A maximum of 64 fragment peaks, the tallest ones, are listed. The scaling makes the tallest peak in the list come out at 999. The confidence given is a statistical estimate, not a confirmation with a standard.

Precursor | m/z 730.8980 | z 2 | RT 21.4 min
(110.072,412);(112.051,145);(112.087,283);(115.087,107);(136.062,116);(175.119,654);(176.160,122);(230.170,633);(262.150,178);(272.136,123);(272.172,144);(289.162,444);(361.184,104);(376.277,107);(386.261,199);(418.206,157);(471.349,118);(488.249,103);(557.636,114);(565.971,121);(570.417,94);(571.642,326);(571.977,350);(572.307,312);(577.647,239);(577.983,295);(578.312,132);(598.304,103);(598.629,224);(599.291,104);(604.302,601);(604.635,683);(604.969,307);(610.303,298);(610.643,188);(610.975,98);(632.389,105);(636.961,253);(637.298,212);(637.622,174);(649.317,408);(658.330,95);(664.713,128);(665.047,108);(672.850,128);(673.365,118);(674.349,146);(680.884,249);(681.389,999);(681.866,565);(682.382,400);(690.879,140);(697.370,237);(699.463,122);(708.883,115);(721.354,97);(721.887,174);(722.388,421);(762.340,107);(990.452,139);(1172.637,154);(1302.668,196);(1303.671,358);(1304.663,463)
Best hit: IK[TMT6plex]VENTEENR (99%)
PTMs: a TMT 6/10/11-plex tag on K2
Calculated mass: 1459.7834 Da
Precursor mass error: -1.3 ppm
Intensity explained: 24%
Protein: Fructose-bisphosphate aldolase B (Aldob, Q91Y97)
Residues: 47-56
Observed mass: 1459.781 Da
Fragment annotation:
112.087 → immonium R-NH3
175.119 → y1
230.170 → whole tag
272.136 → y2-NH3
289.162 → y2
418.206 → y3
471.349 → b2
570.417 → b3
578.312 → b8-NH3^2
699.463 → b4
721.887 → precursor-H2O^2
722.388 → precursor-NH3^2
762.340 → y6
990.452 → y8
1172.637 → b8

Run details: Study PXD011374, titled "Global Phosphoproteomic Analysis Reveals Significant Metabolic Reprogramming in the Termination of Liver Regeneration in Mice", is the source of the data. Sample species: Mus musculus. Sample conditions: material: liver; extract: phosphopeptides (IMAC enrichment). Digested with trypsin. Acquisition: HCD on Q Exactive Plus.